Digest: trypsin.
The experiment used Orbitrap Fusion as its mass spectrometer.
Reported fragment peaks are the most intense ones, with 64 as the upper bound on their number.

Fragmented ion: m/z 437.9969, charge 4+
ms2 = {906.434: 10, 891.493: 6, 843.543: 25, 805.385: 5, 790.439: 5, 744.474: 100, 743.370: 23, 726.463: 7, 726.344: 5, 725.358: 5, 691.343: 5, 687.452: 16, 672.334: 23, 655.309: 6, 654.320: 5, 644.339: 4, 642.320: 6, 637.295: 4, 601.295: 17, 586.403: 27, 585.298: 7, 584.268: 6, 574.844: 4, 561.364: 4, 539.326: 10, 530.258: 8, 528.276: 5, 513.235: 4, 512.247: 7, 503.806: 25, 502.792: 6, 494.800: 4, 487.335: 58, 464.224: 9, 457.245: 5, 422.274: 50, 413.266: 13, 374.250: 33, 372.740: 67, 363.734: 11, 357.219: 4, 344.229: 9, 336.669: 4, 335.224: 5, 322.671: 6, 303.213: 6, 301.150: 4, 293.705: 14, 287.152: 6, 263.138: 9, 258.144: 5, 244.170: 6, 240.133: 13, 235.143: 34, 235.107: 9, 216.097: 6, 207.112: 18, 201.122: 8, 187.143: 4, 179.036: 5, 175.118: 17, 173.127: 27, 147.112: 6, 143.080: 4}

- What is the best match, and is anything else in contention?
  TNDKAAAAYVGTVIAKR
Match confidence: 99%
Lower-ranked matches: none close

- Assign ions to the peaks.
  m/z 175.118: y1
m/z 303.213: y2
m/z 374.250: y3
m/z 487.335: y4
m/z 244.170: y4++
m/z 586.403: y5
m/z 293.705: y5++
m/z 687.452: y6
m/z 344.229: y6++
m/z 744.474: y7
m/z 372.740: y7++
m/z 843.543: y8
m/z 422.274: y8++
m/z 503.806: y9++
m/z 539.326: y10++
m/z 574.844: y11++
m/z 216.097: b2
m/z 530.258: b5
m/z 601.295: b6
m/z 301.150: b6++
m/z 672.334: b7
m/z 336.669: b7++
m/z 743.370: b8
m/z 906.434: b9
m/z 357.219: y3-NH3
m/z 335.224: y6-H2O++
m/z 726.463: y7-H2O
m/z 363.734: y7-H2O++
m/z 413.266: y8-H2O++
m/z 494.800: y9-H2O++
m/z 512.247: b5-H2O
m/z 513.235: b5-NH3
m/z 584.268: b6-NH3
m/z 654.320: b7-H2O
m/z 655.309: b7-NH3
m/z 725.358: b8-H2O
m/z 726.344: b8-NH3
m/z 644.339: a7
m/z 143.080: AA internal
m/z 173.127: TV-CO internal
m/z 201.122: TV internal
m/z 207.112: AY-CO internal
m/z 235.107: AY internal
m/z 235.143: YV-CO internal
m/z 240.133: VGT-H2O internal
m/z 258.144: VGT internal
m/z 263.138: YV internal

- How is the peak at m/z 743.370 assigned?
  The peak at m/z 743.370 is assigned to b8, which represents the first 8 residues (TNDKAAAA), charge 1+.

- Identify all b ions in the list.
  b2, b5, b6, b7, b8 and b9.

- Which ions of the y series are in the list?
  y1, y2, y3, y4, y5, y6, y7, y8, y9, y10 and y11.

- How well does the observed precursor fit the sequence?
  From the calculated m/z, 437.9968, an error of +0.2 ppm follows.